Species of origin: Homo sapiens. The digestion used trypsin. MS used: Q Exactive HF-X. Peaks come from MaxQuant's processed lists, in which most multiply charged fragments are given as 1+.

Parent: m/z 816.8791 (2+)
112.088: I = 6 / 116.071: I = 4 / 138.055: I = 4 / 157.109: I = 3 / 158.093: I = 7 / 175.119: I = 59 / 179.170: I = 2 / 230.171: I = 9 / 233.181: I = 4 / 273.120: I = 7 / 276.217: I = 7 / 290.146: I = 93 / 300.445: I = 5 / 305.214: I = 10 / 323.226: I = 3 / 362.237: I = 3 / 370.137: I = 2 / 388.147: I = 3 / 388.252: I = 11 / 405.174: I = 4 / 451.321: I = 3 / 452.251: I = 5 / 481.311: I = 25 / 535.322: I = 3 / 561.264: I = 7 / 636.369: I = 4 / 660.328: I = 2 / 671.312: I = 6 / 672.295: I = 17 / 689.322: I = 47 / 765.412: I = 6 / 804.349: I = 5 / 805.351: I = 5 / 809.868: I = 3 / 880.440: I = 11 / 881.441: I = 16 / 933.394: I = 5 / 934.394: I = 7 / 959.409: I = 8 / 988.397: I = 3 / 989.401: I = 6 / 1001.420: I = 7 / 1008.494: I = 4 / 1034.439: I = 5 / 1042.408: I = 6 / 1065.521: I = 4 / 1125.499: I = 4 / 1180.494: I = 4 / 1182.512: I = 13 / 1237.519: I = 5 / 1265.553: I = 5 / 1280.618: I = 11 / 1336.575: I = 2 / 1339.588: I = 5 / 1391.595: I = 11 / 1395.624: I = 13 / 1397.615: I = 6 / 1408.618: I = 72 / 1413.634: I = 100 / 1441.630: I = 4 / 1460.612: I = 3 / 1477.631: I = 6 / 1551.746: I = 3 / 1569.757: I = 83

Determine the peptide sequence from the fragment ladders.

The precursor m/z of 816.8791 at charge 2+ translates to a neutral mass of 1631.744 Da.

The y-ion series, read from the C-terminus, with a start of 19.018 (water plus a proton):
y1 175.119: +156.101 = R
y2 290.146: +115.027 = D
y3 405.174: +115.028 = D
y ion 561.264: +156.090 = possibly R, or G + V
y ion 689.322: +128.058 = Q
y ion 804.349: +115.027 = D
y ion 933.394: +129.045 = E
y ion 1034.439: +101.045 = T
Whole peptide (MH+) minus the last y ion: 598.31 = possibly F + M(+15.99), or M + Y, after taking off the terminal +304.21

Partial sequence: <598.31>TEDQ<156.090>DDR.

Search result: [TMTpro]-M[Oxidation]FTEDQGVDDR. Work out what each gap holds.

598.31: [TMTpro]-M[Oxidation]F, 598.311 by calculation
156.090: GV, 156.090 by calculation
The peptide's calculated mass is 1631.742 Da.

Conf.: confident
Peak assignments:
m/z 112.088: imm R-NH3
m/z 157.109: y1-H2O
m/z 158.093: y1-NH3
m/z 175.119: y1
m/z 273.120: y2-NH3
m/z 290.146: y2
m/z 305.214: whole tag
m/z 388.147: y3-NH3
m/z 405.174: y3
m/z 452.251: b1
m/z 535.322: b2-CH4SO
m/z 561.264: y5
m/z 636.369: b3-CH4SO
m/z 671.312: y6-H2O
m/z 672.295: y6-NH3
m/z 689.322: y6
m/z 765.412: b4-CH4SO
m/z 804.349: y7
m/z 805.351: y7 13C
m/z 880.440: b5-CH4SO
m/z 933.394: y8
m/z 1008.494: b6-CH4SO
m/z 1034.439: y9
m/z 1065.521: b7-CH4SO